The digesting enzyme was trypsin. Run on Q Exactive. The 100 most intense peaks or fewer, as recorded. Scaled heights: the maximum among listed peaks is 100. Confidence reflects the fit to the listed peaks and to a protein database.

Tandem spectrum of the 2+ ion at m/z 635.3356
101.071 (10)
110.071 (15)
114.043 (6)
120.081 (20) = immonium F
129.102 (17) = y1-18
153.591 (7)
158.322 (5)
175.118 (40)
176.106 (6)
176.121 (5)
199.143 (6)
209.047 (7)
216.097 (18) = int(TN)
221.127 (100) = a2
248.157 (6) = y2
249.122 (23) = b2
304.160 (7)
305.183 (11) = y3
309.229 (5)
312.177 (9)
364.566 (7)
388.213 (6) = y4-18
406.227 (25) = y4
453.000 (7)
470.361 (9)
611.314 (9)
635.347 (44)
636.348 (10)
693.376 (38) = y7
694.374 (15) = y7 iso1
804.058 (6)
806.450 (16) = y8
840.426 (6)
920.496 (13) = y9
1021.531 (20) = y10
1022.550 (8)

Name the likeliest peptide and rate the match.
TFTNISTVTGTK
Posterior probability: 99%

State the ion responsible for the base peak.
Peak at m/z 221.127, assigned a2: the first 2 residues (TF), charge 1+, minus CO.